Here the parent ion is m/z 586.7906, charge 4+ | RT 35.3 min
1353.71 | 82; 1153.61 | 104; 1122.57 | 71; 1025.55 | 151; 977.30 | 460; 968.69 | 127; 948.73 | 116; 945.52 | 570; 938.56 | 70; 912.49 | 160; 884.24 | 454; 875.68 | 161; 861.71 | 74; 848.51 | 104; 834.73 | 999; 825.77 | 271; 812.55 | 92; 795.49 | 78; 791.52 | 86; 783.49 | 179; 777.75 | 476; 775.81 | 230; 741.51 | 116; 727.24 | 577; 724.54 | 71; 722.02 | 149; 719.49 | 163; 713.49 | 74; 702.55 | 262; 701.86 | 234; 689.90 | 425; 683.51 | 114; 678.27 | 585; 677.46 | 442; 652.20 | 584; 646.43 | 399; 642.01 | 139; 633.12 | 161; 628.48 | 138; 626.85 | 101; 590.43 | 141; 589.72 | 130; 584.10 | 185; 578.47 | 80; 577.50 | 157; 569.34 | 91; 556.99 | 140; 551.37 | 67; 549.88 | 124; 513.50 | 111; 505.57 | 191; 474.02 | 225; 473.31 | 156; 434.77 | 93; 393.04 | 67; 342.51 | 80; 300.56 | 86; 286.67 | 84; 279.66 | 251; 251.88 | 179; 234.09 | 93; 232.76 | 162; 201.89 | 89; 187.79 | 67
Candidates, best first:
1. YDLGEVNTVAEKLEHGEIDGR (secure)
Modifications: none
Elemental formula: C100H158N28O37
Monoisotopic mass: 2343.1343 Da
Precursor error: -0.4 ppm
Backbone bonds with an ion: 13 of 20
Measured neutral mass: 2343.133 Da
Ion assignments:
1353.71 | 82 = y12+; 1153.61 | 104 = y10+; 1122.57 | 71 = ?; 1025.55 | 151 = y9+; 977.30 | 460 = y18++; 968.69 | 127 = ?; 948.73 | 116 = y17++; 945.52 | 570 = ?; 938.56 | 70 = ?; 912.49 | 160 = y8+; 884.24 | 454 = y16++; 875.68 | 161 = ?; 861.71 | 74 = ?; 848.51 | 104 = ?; 834.73 | 999 = y15++; 825.77 | 271 = ?; 812.55 | 92 = ?; 795.49 | 78 = ?; 791.52 | 86 = b7+; 783.49 | 179 = y7+; 777.75 | 476 = y14++; 775.81 | 230 = ?; 741.51 | 116 = ?; 727.24 | 577 = y13++; 724.54 | 71 = ?; 722.02 | 149 = ?; 719.49 | 163 = ?; 713.49 | 74 = ?; 702.55 | 262 = ?; 701.86 | 234 = ?; 689.90 | 425 = ?; 683.51 | 114 = ?; 678.27 | 585 = ?; 677.46 | 442 = b6+ or y12++; 652.20 | 584 = ?; 646.43 | 399 = y6+; 642.01 | 139 = y11++; 633.12 | 161 = y11-H2O++ or y17+++; 628.48 | 138 = y6-H2O+; 626.85 | 101 = ?; 590.43 | 141 = ?; 589.72 | 130 = ?; 584.10 | 185 = ?; 578.47 | 80 = ?; 577.50 | 157 = y10++; 569.34 | 91 = ?; 556.99 | 140 = y15+++; 551.37 | 67 = ?; 549.88 | 124 = ?; 513.50 | 111 = y9++; 505.57 | 191 = ?; 474.02 | 225 = ?; 473.31 | 156 = ?; 434.77 | 93 = ?; 393.04 | 67 = ?; 342.51 | 80 = ?; 300.56 | 86 = ?; 286.67 | 84 = ?; 279.66 | 251 = ?; 251.88 | 179 = ?; 234.09 | 93 = ?; 232.76 | 162 = ?; 201.89 | 89 = ?; 187.79 | 67 = ?

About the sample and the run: Recorded for this sample: run type: fraction series; organism: Candidatus Nanohaloarchaeum antarcticus with Halorubrum lacusprofundi (enrichment co-culture); material: cells (whole cell protein extract); extract: SDS-PAGE gel slice, in-gel trypsin digest; fraction: gel slice below 52 kDa. Protease used: trypsin. Instrument used: Orbitrap Fusion Lumos. Low-resolution MS/MS; allow 0.5 m/z on fragment masses.